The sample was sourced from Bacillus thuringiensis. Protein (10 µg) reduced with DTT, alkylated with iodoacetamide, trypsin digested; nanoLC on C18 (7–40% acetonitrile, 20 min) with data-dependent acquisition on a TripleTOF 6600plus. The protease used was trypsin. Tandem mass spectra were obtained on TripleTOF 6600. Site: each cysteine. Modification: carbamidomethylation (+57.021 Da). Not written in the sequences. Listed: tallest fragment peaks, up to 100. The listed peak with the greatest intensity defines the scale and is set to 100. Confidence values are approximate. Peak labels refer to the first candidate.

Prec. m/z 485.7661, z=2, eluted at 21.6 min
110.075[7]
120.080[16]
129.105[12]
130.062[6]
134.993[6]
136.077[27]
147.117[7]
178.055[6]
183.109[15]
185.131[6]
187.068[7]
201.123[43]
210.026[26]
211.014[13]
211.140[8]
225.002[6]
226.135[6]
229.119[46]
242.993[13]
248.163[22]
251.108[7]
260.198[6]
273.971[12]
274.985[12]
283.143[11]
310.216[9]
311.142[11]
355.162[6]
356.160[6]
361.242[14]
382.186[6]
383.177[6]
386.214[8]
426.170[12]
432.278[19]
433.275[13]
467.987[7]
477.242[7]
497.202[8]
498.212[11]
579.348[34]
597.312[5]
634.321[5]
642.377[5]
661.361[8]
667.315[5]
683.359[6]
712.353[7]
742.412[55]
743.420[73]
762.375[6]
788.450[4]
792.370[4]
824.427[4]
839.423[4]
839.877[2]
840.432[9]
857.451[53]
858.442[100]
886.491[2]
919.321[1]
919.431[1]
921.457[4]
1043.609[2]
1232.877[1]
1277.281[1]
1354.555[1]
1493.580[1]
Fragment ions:
m/z 248.163: y2+ +TK
m/z 361.242: y3+ +L
m/z 432.278: y4+ +A
m/z 579.348: y5+ +F
m/z 742.412: y6+ +Y
m/z 857.451: y7+ +D
m/z 229.119: b2+ +LD
m/z 824.427: b7+
m/z 839.423: y7-H2O+
m/z 201.123: a2+
m/z 497.202: int. DYFA
m/z 120.080: imm(F)
m/z 136.077: imm(Y)
Peptide call: LDYFALTK, probability 99%
Elemental formula: C47H71N9O13 | Theoretical neutral mass: 969.5171 Da | Precursor mass error: +0.5 ppm | Intensity explained: 39% | Cleavages seen: 7 of 7 | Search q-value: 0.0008 | Observed mass: 969.518 Da | Residues whose order the peaks leave open: none